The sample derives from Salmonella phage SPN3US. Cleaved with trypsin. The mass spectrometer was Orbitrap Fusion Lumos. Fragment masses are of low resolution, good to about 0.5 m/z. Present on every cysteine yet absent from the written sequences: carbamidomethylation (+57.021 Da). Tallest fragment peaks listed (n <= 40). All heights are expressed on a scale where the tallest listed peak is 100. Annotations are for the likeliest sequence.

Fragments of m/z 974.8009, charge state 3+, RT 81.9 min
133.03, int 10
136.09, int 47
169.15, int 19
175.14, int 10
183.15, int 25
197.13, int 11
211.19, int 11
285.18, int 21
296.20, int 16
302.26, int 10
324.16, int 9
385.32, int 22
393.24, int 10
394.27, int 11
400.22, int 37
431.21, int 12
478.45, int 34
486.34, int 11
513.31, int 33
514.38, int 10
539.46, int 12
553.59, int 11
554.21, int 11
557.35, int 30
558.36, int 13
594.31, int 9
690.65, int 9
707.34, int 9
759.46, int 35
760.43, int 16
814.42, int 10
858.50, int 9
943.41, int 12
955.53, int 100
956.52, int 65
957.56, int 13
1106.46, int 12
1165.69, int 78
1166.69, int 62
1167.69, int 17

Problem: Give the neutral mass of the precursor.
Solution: 2921.381 Da [(m/z − 1.00728) × 3].

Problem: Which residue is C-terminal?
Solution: Arginine, symbol R.

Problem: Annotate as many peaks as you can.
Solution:
175.14  y1
385.32  y3
486.34  y4
557.35  y5
759.46  y7
858.50  y8
955.53  y9
478.45  y9++
1165.69  y11
285.18  b2
400.22  b3
513.31  b4
814.42  b7
943.41  b8
1106.46  b9
539.46  y5-H2O
690.65  b11++ or y13++
136.09  Y immonium
514.38  b4 iso1
558.36  y5 iso1
760.43  y7 iso1
956.52  y9 iso1
1166.69  y11 iso1

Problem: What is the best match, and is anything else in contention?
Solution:
- FHDIPGM[Oxidation]EYLCYSQPLPVSDATPLR (prob. 99%)

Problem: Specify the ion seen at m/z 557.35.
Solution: The peak at m/z 557.35 is the ion y5, which here means the last 5 residues (ATPLR), charge 1+.

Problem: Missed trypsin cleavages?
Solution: Missed cleavages: none.

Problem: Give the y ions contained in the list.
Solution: y1, y3, y4, y5, y7, y8, y9 and y11.

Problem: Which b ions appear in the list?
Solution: b2, b3, b4, b7, b8 and b9.